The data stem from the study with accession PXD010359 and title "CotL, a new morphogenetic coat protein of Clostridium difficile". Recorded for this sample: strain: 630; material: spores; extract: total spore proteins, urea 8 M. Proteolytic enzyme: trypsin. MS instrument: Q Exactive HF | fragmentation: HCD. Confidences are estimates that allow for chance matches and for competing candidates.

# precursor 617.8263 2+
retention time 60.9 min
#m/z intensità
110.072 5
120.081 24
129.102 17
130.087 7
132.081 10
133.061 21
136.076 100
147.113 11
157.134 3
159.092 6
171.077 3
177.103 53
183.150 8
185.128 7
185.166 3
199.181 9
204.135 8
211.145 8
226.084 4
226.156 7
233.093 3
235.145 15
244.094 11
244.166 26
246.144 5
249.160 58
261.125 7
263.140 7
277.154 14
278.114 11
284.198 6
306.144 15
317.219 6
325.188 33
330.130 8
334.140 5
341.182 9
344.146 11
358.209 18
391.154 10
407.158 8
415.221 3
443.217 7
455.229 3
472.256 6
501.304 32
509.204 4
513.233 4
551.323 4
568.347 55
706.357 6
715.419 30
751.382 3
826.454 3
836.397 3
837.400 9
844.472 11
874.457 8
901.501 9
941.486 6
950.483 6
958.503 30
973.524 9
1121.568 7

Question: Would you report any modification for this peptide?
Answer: No, there is none to report.

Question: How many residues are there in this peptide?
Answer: It contains 10 residues.

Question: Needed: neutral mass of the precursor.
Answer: Taking the proton mass 1.00728 off the m/z and then multiplying by 2 gives 1233.638 Da.

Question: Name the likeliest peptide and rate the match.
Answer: IYNEFPLNPK
Probability correct: 99%

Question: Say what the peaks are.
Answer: 147.113: y1+ | 244.166: y2+ | 358.209: y3+ | 568.347: y5+ | 715.419: y6+ | 844.472: y7+ | 958.503: y8+ | 1121.568: y9+ | 277.154: b2+ | 129.102: y1-H2O+ | 130.087: y1-NH3+ | 226.156: y2-H2O+ | 341.182: y3-NH3+ | 551.323: y5-NH3+ | 826.454: y7-H2O+ | 941.486: y8-NH3+ | 249.160: a2+ | 183.150: int(PL-CO) | 211.145: int(PL) | 226.084: int(NE-H2O) | 244.094: int(NE) | 278.114: int(YN) | 325.188: int(PLN) | 407.158: int(YNE) | 472.256: int(FPLN) | 120.081: immonium F | 136.076: immonium Y

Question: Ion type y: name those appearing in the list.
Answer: y1, y2, y3, y5, y6, y7, y8 and y9.

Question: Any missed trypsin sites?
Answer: No missed cleavages.